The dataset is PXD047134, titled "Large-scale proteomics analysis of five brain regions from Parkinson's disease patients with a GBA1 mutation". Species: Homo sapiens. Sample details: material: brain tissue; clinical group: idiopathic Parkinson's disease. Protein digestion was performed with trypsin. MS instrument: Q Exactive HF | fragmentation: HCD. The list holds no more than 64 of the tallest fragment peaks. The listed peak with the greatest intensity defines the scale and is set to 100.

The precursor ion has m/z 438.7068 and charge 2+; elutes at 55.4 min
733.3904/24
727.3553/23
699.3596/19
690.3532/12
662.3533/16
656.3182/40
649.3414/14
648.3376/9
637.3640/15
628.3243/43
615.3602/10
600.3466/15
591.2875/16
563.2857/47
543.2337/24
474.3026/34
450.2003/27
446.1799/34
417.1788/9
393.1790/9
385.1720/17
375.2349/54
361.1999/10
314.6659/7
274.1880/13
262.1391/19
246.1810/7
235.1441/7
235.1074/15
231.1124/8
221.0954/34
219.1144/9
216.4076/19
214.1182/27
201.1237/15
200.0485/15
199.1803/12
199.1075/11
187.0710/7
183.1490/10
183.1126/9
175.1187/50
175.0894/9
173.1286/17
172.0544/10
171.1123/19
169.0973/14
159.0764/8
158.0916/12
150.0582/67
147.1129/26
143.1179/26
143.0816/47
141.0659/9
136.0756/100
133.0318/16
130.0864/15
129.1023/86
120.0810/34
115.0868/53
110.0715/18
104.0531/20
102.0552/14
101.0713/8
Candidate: RC(+57.02)EPIAM
Match probability: 90%
PTMs: carbamidomethylation on C2
Precursor mass error: -0.3 ppm
Share of listed intensity explained: 22%
Cleavages seen: 4 of 6
Organism: Homo sapiens
Cleavage: one end was not made by the enzyme
Ion assignments:
| m/z | ion |
|---|---|
| 150.0582 | y1 |
| 628.3243 | a5 |
| 656.3182 | b5 |
| 446.1799 | b3 |
| 221.0954 | y2 |
| 543.2337 | b4 |
| 727.3553 | b6 |
| 104.0531 | M immonium |
| 699.3596 | a6 |
| 102.0552 | E immonium |